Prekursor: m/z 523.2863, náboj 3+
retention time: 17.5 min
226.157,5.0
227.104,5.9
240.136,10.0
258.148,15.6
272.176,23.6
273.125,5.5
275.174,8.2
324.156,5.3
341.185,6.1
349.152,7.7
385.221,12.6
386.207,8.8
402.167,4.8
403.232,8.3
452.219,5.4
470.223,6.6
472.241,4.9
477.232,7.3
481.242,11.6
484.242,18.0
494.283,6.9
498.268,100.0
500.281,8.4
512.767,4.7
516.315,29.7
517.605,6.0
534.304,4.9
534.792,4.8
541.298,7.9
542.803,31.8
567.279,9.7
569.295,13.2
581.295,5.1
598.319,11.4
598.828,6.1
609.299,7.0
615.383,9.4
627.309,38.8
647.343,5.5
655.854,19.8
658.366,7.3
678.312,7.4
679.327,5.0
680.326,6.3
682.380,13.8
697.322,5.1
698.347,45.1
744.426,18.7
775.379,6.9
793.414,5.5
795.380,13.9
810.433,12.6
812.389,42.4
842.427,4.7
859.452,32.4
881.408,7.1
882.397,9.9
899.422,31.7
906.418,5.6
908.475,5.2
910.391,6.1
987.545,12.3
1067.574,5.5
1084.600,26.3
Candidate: KEPEPKDEVLQQK
Match confidence: firm, 99%
Mods: none
Elemental formula: C68H114N18O24
Theoretical neutral mass: 1566.8253 Da
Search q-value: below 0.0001
Protein: Microtubule-associated protein 1A (MAP1A, P78559)
Position in protein: 1358-1370
Protein's organism: Homo sapiens
Precursor neutral mass: 1566.837 Da
Explained peaks: 240.136 is b2-H2O | 258.148 is b2 | 275.174 is y2 | 324.156 is int(PEP) | 341.185 is int(PKD) | 385.221 is y3-H2O | 386.207 is y3-NH3 | 403.232 is y3 | 470.223 is int(EPKD) | 472.241 is int(KDEV) | 477.232 is b8++ | 484.242 is b4 | 494.283 is y8++ | 516.315 is y4 | 517.605 is precursor-NH3+++ | 542.803 is y9++ | 567.279 is int(PEPKD) | 569.295 is int(PKDEV) | 581.295 is b5 | 598.319 is y10-H2O++ | 615.383 is y5 | 647.343 is b11++ | 655.854 is y11++ | 682.380 is int(PKDEVL) | 744.426 is y6 | 842.427 is y7-NH3 | 859.452 is y7 | 987.545 is y8 | 1067.574 is y9-NH3 | 1084.600 is y9

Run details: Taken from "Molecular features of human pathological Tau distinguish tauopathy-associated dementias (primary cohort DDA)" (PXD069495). The sample comes from Homo sapiens. Experimental condition: material: cerebral cortex; clinical group: Alzheimer disease; extract: sarkosyl-insoluble fraction. For digestion, trypsin was used. Acquisition instrument: timsTOF Pro.